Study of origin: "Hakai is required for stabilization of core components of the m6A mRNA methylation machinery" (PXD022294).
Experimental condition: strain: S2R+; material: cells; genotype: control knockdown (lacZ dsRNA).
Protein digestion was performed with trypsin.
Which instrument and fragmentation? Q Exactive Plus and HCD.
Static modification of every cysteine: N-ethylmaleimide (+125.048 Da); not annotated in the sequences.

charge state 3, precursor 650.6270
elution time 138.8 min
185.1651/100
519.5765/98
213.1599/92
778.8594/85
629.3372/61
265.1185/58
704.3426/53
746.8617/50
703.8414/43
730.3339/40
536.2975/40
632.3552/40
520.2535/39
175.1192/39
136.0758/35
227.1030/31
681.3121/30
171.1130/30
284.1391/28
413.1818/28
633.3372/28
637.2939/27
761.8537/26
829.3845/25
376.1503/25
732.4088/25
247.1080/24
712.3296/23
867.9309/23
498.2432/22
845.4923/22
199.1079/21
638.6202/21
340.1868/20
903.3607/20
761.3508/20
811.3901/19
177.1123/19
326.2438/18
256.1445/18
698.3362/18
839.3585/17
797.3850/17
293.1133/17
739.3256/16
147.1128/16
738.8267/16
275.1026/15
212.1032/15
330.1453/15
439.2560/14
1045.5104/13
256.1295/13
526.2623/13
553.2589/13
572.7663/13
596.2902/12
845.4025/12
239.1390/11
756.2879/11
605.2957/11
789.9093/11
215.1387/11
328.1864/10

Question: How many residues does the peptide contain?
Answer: Peptide length = 15 residues.

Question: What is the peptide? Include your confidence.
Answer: EYTPWELKFEM(ox)GM(ox)EK
Match confidence: 99%

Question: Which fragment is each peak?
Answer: [(136.0758, "Imm-Y"), (147.1128, "y1"), (265.1185, "a2"), (275.1026, "b2-H2O"), (293.1133, "b2"), (376.1503, "b3-H2O"), (413.1818, "internal-PWE"), (519.5765, "y12^3+"), (526.2623, "internal-PWEL"), (553.2589, "y13^3+"), (605.2957, "y10-CH4SO^2+"), (637.2939, "y10^2+"), (698.3362, "y11-CH4SO^2+"), (730.3339, "y11^2+"), (746.8617, "y12-CH4SO^2+"), (756.2879, "y6"), (778.8594, "y12^2+"), (797.3850, "y13-CH4SO^2+"), (829.3845, "y13^2+"), (839.3585, "y7-CH4SO"), (903.3607, "y7")]